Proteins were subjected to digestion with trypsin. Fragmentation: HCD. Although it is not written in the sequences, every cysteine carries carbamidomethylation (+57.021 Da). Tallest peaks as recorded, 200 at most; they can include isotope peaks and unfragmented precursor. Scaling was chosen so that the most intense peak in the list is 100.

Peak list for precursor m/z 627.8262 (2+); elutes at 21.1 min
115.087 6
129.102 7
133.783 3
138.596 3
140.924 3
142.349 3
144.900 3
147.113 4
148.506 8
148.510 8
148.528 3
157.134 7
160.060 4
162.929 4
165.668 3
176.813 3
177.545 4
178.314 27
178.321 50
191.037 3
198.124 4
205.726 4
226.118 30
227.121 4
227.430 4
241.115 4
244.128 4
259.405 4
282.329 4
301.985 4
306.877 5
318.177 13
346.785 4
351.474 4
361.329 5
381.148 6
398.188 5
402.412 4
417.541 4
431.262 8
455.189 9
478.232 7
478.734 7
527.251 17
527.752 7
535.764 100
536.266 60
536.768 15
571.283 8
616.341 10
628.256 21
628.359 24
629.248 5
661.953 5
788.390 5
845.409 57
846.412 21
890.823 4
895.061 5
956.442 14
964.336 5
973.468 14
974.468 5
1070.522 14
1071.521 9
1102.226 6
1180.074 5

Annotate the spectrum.
129.102 y1-H2O+, 147.113 y1+, 157.134 a2+, 198.124 PQ-CO internal, 226.118 PQ internal, 227.121 PQ internal isotope, 244.128 y2-NH3+, 318.177 y3+, 431.262 y4+, 455.189 PQGGD internal, 478.232 y10-H2O++, 478.734 y10-H2O++ isotope, 527.251 y11-NH3++, 527.752 y11-NH3++ isotope, 535.764 y11++, 536.266 y11++ isotope, 536.768 y11++ 2nd isotope, 571.283 y12++, 616.341 y6+, 788.390 y8+, 845.409 y9+, 846.412 y9+ isotope, 956.442 y10-NH3+, 973.468 y10+, 974.468 y10+ isotope, 1070.522 y11+, 1071.521 y11+ isotope

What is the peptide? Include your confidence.
1. LAPQGGDNALGNK [0.99]